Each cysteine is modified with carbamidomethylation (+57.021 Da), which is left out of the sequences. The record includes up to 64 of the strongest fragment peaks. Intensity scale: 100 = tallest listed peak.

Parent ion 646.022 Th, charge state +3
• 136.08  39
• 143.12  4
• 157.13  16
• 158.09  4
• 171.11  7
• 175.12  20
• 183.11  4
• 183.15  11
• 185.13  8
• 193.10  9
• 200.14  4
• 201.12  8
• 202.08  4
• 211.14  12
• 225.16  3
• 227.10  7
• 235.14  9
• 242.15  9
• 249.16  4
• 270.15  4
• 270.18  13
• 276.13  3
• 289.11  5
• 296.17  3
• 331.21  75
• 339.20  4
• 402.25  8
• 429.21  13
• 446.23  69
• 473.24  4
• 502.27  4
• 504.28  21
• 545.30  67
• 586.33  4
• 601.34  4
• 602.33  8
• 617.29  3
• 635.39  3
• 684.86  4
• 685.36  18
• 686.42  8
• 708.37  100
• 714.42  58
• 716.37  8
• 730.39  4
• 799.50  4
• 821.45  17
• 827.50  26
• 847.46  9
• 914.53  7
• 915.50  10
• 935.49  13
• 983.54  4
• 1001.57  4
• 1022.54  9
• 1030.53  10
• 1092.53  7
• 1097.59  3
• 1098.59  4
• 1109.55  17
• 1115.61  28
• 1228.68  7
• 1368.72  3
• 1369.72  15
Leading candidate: KLDFPIISSNIYVN(deam)GVR
ID confidence: 0.99
Theoretical neutral mass: 1935.0466 Da; Share of listed intensity explained: 73%; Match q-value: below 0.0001; Protein: 5'-nucleotidase C-terminal domain-containing protein (IGS65_002255, A0AAX1K3E7); Organism: Streptococcus mutans
Explained peaks:
- 708.37: y(6)
- 331.21: y(3)
- 446.23: y(4)
- 545.30: y(5)
- 714.42: b(6)
- 136.08: immonium Y
- 1115.61: b(10)
- 827.50: b(7)
- 504.28: b(4)
- 175.12: y(1)
- 821.45: y(7)
- 1109.55: y(10)
- 429.21: y(4)-NH3
- 935.49: y(8)
- 211.14: int. PI
- 183.15: int. PI-CO
- 1022.54: y(9)
- 201.12: int. IS
- 1092.53: y(10)-NH3
- 914.53: b(8)
- 289.11: int. SSN
- 601.34: b(5)
- 202.08: int. SN
- 158.09: y(1)-NH3
- 473.24: int. LDFP
- 1001.57: b(9)
- 339.20: b(3)-H2O
- 183.11: int. IS-H2O
- 799.50: a(7)
- 225.16: b(2)-NH3

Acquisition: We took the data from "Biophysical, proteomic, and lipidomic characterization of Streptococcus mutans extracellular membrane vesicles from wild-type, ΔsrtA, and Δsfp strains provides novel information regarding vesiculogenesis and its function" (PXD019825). The biological source of the sample is Streptococcus mutans serotype C. The proteins were cleaved with trypsin. MS/MS acquired on Q Exactive HF.